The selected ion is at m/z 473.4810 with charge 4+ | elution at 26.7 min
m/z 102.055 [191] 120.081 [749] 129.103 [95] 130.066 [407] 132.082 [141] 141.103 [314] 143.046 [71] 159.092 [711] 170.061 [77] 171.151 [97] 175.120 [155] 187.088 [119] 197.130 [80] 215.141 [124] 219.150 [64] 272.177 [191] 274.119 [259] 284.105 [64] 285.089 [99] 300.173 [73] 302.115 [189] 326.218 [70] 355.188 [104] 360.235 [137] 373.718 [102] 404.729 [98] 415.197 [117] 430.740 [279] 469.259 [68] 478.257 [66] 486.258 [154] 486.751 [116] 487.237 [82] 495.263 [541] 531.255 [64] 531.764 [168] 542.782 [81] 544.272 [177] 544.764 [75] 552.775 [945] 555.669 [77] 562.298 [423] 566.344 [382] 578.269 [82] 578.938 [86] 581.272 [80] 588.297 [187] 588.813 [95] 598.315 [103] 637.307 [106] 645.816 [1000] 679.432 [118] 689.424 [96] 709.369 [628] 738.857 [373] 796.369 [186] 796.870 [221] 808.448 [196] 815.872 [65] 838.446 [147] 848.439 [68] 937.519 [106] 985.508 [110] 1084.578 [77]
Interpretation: IWDWWDENGKTRER [0.99]
Error: +7.4 ppm | Backbone bonds with an ion: 8 of 13 | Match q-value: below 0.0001 | Order not shown by the fragments: I1-W2, G9-E13
Peak assignments: {"175.120": "y1", "373.718": "y6²⁺", "430.740": "y7²⁺", "495.263": "y8²⁺", "552.775": "y9²⁺", "645.816": "y10²⁺", "738.857": "y11²⁺", "796.369": "y12²⁺", "531.255": "y12³⁺", "300.173": "b2", "415.197": "b3", "486.258": "y8-H2O²⁺", "486.751": "y8-NH3²⁺", "637.307": "y10-NH3²⁺", "272.177": "a2", "274.119": "WD-CO internal", "302.115": "WD internal", "102.055": "imm. E", "159.092": "imm. W", "796.870": "y12²⁺ isotope"}
Probable co-eluting peptide: VVRPNIEEFVFSDGRK (4+), giving y3 360.235, y5 562.298, b5 566.344, b6 679.432, y6 709.369, b8 937.519, b9 1084.578

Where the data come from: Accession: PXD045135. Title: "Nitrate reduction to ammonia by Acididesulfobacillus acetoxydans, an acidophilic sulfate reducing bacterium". The sample was sourced from Acididesulfobacillus acetoxydans. Experimental condition: strain: DSM 29876; material: cells; medium: anoxic basal medium with glycerol and yeast extract; time: mid-exponential phase; treatment: nitrate as electron acceptor (20 mM nitrate). Proteolytic enzyme: trypsin. MS/MS on Orbitrap Exploris 480, fragmentation by HCD.